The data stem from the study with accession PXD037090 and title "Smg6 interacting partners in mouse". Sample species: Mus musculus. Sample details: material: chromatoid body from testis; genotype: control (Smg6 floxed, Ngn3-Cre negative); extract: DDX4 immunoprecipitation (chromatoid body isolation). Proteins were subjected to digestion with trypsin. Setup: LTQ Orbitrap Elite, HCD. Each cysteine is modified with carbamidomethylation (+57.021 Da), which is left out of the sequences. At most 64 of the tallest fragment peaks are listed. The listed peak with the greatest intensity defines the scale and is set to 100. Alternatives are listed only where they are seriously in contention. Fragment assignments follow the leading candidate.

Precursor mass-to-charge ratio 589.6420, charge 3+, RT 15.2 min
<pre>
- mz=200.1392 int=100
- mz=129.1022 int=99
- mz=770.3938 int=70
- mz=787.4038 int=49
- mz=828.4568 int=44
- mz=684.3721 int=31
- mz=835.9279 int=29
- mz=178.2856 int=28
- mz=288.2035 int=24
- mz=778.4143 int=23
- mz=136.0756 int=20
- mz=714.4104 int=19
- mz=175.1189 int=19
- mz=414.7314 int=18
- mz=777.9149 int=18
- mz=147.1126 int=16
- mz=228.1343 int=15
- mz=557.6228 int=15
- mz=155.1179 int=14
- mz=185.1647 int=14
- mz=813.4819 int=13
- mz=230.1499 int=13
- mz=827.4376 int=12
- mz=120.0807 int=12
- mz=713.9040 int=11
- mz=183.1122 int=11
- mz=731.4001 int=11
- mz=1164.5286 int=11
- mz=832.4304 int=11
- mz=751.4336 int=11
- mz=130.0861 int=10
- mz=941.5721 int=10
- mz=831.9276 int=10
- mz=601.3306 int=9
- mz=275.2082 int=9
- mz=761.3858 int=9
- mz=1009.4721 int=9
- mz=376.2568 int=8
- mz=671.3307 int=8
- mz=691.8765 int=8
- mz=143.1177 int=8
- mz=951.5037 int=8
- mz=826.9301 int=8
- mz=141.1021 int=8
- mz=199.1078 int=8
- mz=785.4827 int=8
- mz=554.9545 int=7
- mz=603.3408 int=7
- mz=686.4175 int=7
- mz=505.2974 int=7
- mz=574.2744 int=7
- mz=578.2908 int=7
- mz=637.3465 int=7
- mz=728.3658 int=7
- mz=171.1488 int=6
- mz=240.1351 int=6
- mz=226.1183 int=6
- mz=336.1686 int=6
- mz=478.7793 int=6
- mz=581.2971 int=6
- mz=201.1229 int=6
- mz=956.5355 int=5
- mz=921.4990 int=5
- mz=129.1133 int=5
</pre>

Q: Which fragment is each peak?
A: 147.1126 y1 +K; 275.2082 y2 +K; 376.2568 y3 +T; 505.2974 y4 +E; 751.4336 y6 +FV; 684.3721 y11^2+; 770.3938 y13^2+ +GD; 826.9301 y14^2+ +I; 228.1343 b2 +NI; 129.1022 y1-H2O; 130.0861 y1-NH3; 761.3858 y13-H2O^2+; 200.1392 a2; 120.0807 F immonium; 129.1133 R immonium; 827.4376 y14^2+ iso1

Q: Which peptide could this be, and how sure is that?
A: NIGDERTMVFVETKK - very high, 99%